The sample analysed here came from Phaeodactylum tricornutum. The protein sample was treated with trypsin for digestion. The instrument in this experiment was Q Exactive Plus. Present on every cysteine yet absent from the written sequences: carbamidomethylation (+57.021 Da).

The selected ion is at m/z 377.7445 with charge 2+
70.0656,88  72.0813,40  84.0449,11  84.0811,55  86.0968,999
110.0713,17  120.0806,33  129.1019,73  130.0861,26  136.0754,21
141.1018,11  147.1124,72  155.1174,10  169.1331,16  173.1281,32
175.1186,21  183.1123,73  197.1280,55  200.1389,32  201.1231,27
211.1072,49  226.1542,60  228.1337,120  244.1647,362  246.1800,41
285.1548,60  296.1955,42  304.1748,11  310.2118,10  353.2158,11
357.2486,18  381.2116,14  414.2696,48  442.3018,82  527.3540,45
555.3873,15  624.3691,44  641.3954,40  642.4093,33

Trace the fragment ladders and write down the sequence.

Taking the precursor at m/z 377.7445 with its charge of 2+, we get a neutral mass of 753.474 Da.

Start at 19.018 (water plus a proton) and follow the y series from the C-terminus:
y1 147.1124: +128.0946 = K
y2 244.1647: +97.0523 = P
y3 357.2486: +113.0839 = L/I
y4 414.2696: +57.0210 = G
y5 527.3540: +113.0844 = L/I
y6 641.3954: +114.0414 = N
Beyond the last y ion, up to the whole peptide (MH+): 113.09 = L/I

The matching sequence is LNLGLPK, which has a calculated mass of 753.475 Da. The steps do not tell L from I, so the letters chosen there are not shown by the ladders.

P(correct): 0.99
Peak assignments: y1 (147.1124); y2 (244.1647); y3 (357.2486); y4 (414.2696); y5 (527.3540); y6 (641.3954); b2 (228.1337); y1-18 (129.1019); y1-17 (130.0861); y2-18 (226.1542); y6-17 (624.3691); b2-17 (211.1072); b4-17 (381.2116); a2 (200.1389); internal NLG (285.1548); Imm-P (70.0656); Imm-K-17 (84.0811); Imm-L/I (86.0968)